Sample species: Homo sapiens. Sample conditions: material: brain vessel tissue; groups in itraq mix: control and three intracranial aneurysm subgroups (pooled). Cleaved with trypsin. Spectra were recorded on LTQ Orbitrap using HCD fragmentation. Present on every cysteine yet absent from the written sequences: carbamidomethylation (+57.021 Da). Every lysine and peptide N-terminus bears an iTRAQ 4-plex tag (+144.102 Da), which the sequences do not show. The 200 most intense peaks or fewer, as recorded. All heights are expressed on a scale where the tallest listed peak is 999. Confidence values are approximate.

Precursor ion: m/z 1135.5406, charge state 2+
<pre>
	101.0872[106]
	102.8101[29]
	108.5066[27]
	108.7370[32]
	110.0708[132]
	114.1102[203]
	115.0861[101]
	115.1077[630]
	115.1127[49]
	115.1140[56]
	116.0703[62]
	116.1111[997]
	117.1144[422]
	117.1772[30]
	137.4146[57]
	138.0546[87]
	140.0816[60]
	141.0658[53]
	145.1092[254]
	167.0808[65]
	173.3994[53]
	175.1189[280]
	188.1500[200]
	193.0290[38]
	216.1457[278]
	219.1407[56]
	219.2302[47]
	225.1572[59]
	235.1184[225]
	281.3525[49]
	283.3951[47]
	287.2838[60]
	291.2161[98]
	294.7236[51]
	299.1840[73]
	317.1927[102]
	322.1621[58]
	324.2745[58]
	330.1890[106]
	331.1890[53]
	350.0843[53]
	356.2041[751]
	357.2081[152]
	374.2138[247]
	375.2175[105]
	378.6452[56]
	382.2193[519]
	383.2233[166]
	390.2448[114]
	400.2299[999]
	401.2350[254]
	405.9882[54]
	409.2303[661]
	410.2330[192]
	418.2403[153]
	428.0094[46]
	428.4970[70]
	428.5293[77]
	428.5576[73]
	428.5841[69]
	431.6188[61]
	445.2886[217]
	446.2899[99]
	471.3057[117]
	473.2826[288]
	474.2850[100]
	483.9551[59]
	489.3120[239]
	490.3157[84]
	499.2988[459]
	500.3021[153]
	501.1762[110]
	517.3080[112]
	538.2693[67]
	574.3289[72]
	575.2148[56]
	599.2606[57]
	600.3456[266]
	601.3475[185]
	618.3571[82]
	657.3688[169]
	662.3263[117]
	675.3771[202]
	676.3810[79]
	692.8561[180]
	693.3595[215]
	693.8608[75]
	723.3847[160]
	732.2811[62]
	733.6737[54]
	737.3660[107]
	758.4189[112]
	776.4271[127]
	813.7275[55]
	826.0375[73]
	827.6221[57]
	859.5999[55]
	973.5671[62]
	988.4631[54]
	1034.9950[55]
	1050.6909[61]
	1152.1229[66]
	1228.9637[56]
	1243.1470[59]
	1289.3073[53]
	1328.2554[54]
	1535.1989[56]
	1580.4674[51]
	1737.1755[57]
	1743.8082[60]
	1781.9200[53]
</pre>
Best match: ATTVTGTPCQDWAAQEPHR (99%)
PTMs: only the fixed ones
Elemental formula: C93[13C]3H148N29[15N]O32S
Calculated monoisotopic mass: 2269.0668 Da
Backbone bonds with an ion: 11 of 18
Protein: Plasminogen (PLG, P00747)
Residues: 494-512
Taxon: Homo sapiens
Precursor neutral mass: 2269.067 Da
Residues whose order the peaks leave open: P8-A13, A14-Q15, P17-H18
Matched peaks: 400.2299 is b(3)-H2O | 116.1111 is reporter | 409.2303 is y(3) | 115.1077 is reporter | 499.2988 is b(4)-H2O | 117.1144 is reporter | 175.1189 is y(1) | 216.1457 is b(1) | 600.3456 is b(5)-H2O | 401.2350 is b(3)-H2O isotope | 145.1092 is whole tag | 489.3120 is a(4) | 235.1184 is internal PH | 114.1102 is reporter | 675.3771 is b(6) | 188.1500 is a(1) | 410.2330 is y(3) isotope | 601.3475 is b(5)-H2O isotope | 657.3688 is b(6)-H2O | 418.2403 is b(3) | 500.3021 is b(4)-H2O isotope | 110.0708 is immonium H | 776.4271 is b(7) | 390.2448 is a(3) | 517.3080 is b(4) | 758.4189 is b(7)-H2O | 501.1762 is internal PCQD | 737.3660 is y(6) | 317.1927 is b(2) | 490.3157 is a(4) isotope | 618.3571 is b(5) | 676.3810 is b(6) isotope | 299.1840 is b(2)-H2O | 538.2693 is y(4) | 115.1140 is reporter | 115.1127 is reporter